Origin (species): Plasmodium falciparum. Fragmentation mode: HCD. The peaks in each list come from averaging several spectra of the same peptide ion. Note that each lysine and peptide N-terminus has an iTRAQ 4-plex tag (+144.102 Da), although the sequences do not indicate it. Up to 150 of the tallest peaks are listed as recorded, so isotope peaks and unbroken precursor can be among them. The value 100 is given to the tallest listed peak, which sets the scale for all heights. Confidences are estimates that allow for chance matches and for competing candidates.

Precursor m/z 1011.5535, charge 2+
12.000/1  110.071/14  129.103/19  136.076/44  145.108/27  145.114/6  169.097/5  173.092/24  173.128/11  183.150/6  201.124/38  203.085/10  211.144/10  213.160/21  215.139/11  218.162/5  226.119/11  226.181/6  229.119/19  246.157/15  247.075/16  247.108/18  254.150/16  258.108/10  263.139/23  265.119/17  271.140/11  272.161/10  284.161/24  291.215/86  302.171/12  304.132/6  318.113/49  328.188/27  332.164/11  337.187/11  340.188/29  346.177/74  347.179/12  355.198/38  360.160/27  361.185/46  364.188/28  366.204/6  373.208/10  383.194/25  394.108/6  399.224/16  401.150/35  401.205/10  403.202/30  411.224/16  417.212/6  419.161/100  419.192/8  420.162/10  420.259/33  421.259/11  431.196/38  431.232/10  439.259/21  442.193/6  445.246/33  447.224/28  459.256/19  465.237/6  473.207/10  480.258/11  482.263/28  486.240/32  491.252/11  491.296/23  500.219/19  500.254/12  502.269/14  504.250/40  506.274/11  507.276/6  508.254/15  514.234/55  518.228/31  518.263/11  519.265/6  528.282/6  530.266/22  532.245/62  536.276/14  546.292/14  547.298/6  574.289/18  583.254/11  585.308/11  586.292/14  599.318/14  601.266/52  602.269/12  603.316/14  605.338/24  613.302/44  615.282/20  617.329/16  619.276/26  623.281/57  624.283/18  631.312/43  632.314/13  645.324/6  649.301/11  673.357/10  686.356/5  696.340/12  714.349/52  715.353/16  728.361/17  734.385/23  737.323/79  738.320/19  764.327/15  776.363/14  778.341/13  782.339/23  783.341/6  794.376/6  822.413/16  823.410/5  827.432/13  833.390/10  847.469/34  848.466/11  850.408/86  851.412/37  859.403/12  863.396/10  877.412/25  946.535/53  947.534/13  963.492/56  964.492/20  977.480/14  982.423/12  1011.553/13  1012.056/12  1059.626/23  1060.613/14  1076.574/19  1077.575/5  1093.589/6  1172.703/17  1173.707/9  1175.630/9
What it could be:
- TDFDNLLIVLENAEK [0.99]
PTMs: only the fixed ones
Intensity explained: 30%
Backbone bonds with an ion: 14 of 14
Residues the ladder does not order: none
Fragment matches: intact tag at 145.108, a1 at 218.162, b1 at 246.157, y1 at 291.215, b2 at 361.185, y2 at 420.259, y2 iso1 at 421.259, a3 at 480.258, y3 at 491.296, b3 at 508.254, y4 at 605.338, b4 at 623.281, b4 iso1 at 624.283, y5 at 734.385, b5 at 737.323, b5 iso1 at 738.320, a6 at 822.413, a6 iso1 at 823.410, y6 at 847.469, y6 iso1 at 848.466, b6 at 850.408, b6 iso1 at 851.412, y7 at 946.535, y7 iso1 at 947.534, b7 at 963.492, b7 iso1 at 964.492, prec 2+ at 1011.553, prec 2+ iso1 at 1012.056, y8 at 1059.626, y8 iso1 at 1060.613, b8 at 1076.574, b8 iso1 at 1077.575, y9 at 1172.703, y9 iso1 at 1173.707